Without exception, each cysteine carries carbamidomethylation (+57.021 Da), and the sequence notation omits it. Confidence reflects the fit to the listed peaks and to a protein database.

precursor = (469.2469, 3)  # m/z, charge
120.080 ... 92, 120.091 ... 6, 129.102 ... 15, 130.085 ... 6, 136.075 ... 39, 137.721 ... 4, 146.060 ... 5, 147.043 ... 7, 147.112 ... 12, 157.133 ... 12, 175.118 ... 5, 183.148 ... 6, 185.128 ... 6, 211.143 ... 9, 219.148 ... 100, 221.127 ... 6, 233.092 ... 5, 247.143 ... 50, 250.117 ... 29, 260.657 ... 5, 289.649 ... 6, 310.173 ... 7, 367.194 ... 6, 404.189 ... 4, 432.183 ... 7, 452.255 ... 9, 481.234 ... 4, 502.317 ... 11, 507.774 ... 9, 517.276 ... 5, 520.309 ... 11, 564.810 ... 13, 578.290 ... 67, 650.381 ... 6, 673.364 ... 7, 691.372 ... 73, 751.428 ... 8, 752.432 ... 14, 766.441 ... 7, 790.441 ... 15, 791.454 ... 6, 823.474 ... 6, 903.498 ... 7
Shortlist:
- NYPQHFVPLYK | 99%
Monoisotopic mass: 1404.7190 Da
Matched intensity: 36%
Bond coverage: 6 of 10
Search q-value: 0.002
Neutral mass: 1404.719 Da
Stretches of unproven order: N1-Y2, P3-Q4, F6-V7, P8-L9
Peak assignments:
m/z 120.080: immonium F
m/z 129.102: y1-H2O
m/z 130.085: y1-NH3
m/z 136.075: immonium Y
m/z 147.112: y1
m/z 250.117: a2
m/z 260.657: y4++
m/z 310.173: y2
m/z 452.255: y7++
m/z 507.774: y8-NH3++
m/z 520.309: y4
m/z 564.810: y9++
m/z 766.441: y6
m/z 903.498: y7

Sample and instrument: Sample from Caenorhabditis elegans. Recorded for this sample: material: embryos; treatment: heat stress (26 °C); extract: GFP-Trap immunoprecipitation. The digestion used trypsin. Precursors were fragmented using HCD; instrument: Orbitrap Exploris 480.